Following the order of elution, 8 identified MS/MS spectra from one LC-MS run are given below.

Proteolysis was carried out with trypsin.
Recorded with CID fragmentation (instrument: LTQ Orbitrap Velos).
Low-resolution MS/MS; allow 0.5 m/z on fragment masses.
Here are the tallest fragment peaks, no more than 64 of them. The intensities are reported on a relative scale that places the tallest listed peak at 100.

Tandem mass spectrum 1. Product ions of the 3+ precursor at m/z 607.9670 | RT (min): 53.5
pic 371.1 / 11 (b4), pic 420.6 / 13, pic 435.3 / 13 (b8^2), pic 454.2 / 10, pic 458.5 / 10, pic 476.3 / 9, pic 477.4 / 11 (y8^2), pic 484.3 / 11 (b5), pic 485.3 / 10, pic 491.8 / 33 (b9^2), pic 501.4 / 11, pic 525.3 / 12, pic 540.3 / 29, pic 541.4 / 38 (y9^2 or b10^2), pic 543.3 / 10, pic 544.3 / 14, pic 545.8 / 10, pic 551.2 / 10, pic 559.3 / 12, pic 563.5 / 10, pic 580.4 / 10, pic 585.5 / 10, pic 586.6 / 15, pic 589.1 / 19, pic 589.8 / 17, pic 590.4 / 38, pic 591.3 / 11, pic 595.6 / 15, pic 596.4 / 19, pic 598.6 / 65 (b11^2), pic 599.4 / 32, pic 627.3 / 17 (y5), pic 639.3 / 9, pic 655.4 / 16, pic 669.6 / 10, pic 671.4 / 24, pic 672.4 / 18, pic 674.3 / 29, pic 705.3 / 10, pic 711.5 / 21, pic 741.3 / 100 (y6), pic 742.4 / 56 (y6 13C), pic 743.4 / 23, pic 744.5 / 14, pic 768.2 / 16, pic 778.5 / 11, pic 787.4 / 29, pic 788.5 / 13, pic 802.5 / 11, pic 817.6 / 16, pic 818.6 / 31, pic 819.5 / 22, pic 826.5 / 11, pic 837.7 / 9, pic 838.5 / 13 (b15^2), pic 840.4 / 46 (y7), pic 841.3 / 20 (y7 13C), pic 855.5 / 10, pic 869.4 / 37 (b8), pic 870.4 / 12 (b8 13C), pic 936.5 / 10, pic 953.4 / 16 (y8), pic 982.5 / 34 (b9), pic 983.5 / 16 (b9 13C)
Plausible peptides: {"IAEGLQEQLVNDSDYK": "fairly confident, 90%"}
Mods: none; Monoisotopic mass: 1820.8792 Da; Precursor error: -0.0 ppm

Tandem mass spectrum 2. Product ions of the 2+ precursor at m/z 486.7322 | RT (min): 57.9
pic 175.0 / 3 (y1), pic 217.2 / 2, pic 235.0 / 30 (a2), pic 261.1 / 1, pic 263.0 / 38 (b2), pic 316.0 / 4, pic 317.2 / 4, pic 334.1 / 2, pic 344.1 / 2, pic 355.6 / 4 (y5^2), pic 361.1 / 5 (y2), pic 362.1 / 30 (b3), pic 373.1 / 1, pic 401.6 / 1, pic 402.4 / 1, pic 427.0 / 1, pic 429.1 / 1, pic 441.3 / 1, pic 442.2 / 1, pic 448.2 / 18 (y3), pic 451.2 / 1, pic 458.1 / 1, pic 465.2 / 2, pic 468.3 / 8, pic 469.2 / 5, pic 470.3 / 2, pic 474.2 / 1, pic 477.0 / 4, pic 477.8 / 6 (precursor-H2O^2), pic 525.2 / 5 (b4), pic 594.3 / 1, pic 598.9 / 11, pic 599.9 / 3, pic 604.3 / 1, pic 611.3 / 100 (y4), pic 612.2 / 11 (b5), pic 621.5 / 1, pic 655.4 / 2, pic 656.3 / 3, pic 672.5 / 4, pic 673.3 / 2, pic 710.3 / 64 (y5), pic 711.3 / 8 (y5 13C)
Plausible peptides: {"DFVYSWR": "confident, 99%"}
Mods: none; Monoisotopic mass: 971.4501 Da; Precursor error: -0.3 ppm

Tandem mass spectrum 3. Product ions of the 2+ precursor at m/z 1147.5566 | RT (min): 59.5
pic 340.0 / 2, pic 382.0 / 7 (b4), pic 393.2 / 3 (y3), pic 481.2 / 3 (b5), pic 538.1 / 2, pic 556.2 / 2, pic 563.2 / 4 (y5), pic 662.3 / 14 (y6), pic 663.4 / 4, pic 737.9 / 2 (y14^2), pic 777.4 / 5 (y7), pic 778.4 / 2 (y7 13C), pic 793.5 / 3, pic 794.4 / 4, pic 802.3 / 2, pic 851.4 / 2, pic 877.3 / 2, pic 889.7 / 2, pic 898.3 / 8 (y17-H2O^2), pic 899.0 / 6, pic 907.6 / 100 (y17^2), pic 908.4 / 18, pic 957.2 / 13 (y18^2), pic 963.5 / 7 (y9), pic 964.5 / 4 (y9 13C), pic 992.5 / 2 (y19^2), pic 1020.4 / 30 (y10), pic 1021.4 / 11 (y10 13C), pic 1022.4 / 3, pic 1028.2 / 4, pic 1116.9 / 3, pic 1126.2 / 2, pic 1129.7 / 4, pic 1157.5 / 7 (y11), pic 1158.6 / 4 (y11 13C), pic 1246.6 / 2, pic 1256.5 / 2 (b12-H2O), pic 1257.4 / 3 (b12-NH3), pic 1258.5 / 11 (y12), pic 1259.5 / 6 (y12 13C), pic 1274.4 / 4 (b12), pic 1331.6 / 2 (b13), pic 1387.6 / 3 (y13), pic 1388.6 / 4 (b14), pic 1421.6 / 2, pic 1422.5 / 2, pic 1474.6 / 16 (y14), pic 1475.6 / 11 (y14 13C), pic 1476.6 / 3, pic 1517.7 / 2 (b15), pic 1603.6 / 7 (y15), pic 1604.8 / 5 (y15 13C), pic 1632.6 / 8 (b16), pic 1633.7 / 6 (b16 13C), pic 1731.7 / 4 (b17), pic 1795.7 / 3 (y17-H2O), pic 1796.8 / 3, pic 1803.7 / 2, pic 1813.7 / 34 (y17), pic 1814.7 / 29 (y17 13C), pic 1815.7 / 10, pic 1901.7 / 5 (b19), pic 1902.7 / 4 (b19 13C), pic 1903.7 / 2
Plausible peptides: {"(pyro)-QQAAVPLESETHGGEDVAVFAR": "confident, 99%"}
Mods: cyclisation to pyroglutamate on the N-terminus; Monoisotopic mass: 2293.0975 Da; Precursor error: +0.5 ppm

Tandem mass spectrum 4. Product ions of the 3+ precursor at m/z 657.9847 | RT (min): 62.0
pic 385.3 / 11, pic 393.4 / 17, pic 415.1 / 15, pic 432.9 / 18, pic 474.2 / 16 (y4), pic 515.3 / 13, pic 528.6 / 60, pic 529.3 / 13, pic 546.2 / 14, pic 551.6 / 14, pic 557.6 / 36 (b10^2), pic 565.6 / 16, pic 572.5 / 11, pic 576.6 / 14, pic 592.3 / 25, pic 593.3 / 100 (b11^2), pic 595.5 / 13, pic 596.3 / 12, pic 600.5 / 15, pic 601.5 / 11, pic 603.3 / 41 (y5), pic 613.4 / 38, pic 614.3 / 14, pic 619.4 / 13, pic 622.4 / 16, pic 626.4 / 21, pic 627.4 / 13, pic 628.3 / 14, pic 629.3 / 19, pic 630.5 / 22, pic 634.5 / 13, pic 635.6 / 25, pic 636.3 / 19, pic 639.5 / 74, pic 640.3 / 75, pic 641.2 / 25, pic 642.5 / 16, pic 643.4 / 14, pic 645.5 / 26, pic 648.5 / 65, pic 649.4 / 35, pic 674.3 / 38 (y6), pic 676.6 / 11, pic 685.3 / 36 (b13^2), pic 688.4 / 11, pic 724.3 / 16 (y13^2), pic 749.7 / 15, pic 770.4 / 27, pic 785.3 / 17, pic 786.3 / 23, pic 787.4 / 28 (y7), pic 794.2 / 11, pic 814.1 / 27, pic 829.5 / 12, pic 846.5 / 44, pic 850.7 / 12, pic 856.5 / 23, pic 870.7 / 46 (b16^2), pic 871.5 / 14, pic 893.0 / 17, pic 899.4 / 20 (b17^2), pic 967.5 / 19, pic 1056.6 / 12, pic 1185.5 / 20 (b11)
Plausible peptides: {"SPNPENQEAFALAEELGR": "fairly confident, 90%"}
Mods: none; Monoisotopic mass: 1970.9334 Da; Precursor error: -0.6 ppm

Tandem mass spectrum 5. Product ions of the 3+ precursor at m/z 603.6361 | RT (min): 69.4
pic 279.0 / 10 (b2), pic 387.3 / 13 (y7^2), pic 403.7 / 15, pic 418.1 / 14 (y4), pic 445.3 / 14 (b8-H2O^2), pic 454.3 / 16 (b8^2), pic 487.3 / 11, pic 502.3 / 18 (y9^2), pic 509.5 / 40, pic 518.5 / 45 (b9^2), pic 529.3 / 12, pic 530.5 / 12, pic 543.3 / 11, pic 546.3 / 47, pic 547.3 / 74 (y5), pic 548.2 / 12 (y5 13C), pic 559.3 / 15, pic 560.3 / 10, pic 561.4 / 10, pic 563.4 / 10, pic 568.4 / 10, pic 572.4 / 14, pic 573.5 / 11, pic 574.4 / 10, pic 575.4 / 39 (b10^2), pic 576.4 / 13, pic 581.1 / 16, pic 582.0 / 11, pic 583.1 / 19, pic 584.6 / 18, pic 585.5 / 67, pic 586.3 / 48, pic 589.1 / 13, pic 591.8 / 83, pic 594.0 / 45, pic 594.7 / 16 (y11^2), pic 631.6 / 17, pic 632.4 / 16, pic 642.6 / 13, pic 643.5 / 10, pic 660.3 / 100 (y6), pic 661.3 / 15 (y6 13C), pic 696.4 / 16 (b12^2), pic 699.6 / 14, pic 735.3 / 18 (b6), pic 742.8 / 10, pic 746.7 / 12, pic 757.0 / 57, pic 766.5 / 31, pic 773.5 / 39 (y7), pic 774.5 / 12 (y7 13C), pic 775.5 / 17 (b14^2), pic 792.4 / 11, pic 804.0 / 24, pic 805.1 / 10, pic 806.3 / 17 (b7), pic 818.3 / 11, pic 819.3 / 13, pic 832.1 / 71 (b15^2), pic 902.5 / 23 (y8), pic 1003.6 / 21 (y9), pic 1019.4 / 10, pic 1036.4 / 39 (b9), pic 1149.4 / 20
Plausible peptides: {"YDDLNNATEILETGIK": "confident, 99%"}
Mods: none; Monoisotopic mass: 1807.8840 Da; Precursor error: +1.4 ppm

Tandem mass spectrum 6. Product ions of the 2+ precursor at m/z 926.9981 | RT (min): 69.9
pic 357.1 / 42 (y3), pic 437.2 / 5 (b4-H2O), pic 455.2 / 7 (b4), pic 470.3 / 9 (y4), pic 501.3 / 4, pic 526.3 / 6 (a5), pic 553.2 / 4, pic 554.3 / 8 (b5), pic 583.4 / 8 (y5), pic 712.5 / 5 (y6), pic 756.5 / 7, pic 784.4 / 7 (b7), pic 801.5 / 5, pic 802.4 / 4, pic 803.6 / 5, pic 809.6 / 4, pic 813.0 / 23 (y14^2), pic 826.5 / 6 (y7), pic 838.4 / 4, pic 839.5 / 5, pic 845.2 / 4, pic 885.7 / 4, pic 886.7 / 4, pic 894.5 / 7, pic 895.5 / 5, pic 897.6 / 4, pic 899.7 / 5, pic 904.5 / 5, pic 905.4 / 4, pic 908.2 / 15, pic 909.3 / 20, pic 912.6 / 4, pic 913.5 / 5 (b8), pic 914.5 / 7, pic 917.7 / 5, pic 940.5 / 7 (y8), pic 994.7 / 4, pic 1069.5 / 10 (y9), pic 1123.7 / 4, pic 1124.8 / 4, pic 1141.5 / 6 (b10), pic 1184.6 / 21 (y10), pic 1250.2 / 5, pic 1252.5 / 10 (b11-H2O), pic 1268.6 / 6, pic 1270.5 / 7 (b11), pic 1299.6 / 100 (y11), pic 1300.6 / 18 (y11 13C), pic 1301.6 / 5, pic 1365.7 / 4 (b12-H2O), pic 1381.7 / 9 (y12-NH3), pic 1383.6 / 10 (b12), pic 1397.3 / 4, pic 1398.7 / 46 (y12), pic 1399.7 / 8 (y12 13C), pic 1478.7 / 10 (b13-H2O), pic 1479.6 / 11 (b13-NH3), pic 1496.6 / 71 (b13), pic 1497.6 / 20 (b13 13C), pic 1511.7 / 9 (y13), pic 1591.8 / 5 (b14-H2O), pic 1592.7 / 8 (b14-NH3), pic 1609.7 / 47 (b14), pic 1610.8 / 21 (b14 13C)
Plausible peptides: {"EVLIVDDENNELILPK": "confident, 99%"}
Mods: none; Monoisotopic mass: 1851.9830 Da; Precursor error: -0.7 ppm

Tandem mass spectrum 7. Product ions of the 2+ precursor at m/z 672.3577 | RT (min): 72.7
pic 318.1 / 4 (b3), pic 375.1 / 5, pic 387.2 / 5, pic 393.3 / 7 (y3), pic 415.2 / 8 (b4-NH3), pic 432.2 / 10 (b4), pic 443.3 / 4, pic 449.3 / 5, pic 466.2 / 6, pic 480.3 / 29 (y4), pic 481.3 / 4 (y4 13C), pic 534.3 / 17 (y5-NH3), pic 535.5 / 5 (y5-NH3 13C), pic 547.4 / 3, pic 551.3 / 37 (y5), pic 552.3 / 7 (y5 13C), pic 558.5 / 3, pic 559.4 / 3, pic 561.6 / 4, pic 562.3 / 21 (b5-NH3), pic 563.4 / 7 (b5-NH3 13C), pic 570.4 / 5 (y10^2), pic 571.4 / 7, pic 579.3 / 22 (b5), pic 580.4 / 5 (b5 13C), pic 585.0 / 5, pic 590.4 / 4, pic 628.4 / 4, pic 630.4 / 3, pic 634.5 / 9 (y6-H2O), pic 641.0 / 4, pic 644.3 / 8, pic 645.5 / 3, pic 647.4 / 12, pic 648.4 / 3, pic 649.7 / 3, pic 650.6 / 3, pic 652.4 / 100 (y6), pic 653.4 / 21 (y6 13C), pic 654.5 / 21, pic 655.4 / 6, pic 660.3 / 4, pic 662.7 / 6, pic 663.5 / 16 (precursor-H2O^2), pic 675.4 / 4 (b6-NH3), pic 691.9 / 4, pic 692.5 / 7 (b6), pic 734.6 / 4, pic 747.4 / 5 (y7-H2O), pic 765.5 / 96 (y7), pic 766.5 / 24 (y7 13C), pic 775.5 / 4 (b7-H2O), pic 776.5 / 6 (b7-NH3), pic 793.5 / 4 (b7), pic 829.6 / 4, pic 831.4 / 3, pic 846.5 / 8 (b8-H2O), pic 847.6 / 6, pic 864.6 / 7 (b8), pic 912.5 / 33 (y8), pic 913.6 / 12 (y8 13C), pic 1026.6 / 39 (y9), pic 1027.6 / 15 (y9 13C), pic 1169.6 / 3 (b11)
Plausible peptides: {"FGINFITASFAR": "confident, 99%"}
Mods: none; Monoisotopic mass: 1342.7034 Da; Precursor error: -1.9 ppm

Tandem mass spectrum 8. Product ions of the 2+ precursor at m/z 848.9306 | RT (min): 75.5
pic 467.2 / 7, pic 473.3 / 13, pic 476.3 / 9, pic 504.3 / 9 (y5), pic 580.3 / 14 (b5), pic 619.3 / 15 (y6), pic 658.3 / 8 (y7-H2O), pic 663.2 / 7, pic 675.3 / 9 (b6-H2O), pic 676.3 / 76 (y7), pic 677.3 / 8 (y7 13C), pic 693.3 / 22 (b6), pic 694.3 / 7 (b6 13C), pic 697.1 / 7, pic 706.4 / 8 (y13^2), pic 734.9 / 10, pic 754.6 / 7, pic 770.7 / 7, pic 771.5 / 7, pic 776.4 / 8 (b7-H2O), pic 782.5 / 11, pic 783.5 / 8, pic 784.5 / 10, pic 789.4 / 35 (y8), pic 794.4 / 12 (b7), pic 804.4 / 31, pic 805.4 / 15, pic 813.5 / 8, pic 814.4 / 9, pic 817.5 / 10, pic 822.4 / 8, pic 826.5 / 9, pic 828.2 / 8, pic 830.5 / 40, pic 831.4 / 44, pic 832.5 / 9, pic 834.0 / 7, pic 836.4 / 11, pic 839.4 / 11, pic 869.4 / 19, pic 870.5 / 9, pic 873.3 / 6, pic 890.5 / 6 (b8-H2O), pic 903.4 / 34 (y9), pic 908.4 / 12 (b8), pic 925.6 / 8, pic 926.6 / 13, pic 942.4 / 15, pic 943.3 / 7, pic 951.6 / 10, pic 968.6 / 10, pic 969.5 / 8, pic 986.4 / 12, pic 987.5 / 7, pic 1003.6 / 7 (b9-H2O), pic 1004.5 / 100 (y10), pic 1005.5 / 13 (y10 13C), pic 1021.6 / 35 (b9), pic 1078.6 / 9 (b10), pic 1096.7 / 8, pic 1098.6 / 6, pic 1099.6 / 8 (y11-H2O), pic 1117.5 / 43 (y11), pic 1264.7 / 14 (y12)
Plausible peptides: {"GIDFFITNIGDGTAQK": "confident, 99%"}
Mods: none; Monoisotopic mass: 1695.8468 Da; Precursor error: -0.1 ppm